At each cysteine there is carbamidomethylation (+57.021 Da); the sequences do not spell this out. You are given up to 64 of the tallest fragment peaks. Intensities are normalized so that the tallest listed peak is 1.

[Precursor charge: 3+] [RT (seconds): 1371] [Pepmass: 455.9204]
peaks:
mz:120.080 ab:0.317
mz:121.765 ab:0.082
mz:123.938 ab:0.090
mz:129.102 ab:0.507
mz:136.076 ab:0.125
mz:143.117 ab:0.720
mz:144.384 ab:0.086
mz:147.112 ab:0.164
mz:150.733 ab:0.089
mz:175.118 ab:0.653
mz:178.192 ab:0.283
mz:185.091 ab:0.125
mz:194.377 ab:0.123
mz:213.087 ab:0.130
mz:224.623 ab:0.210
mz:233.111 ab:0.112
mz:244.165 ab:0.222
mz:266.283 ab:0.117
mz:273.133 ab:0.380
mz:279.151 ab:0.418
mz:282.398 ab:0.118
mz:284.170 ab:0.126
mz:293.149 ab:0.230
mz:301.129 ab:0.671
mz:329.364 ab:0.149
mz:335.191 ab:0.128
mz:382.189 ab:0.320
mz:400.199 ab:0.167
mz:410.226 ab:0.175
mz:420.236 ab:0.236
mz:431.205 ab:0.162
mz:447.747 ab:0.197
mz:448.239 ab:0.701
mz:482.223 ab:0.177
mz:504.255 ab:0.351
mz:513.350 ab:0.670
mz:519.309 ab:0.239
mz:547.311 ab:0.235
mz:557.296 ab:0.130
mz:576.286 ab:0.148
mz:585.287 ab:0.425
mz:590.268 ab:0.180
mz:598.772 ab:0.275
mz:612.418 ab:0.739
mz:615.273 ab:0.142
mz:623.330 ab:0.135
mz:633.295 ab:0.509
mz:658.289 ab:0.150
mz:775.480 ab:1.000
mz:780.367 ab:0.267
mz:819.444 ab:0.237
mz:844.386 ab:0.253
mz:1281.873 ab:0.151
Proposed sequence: RGPHVPVGHNAPK
Match probability: 0.90
Chemical formula: C60H96N22O15 | Calculated monoisotopic mass: 1364.7426 Da | Mass error: -2.3 ppm | Matched intensity: 19% | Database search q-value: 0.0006
Peaks accounted for:
mz,ion
129.102,y1-H2O
147.112,y1
224.623,b4²⁺
244.165,y2
410.226,y8²⁺
448.239,b4
519.309,a5
547.311,b5
623.330,y6
819.444,y8

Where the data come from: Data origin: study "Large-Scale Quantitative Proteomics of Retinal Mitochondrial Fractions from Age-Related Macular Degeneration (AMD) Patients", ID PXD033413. Material from Homo sapiens was analysed. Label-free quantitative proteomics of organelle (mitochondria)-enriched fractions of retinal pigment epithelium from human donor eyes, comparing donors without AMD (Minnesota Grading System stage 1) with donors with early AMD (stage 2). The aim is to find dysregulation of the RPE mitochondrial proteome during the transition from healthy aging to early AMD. Sample details: material: retinal pigment epithelium, organelle-enriched fraction; clinical group: early AMD (Minnesota Grading System stage 2). Enzymatic digestion was performed using trypsin. The peptides were measured on Orbitrap Fusion Lumos.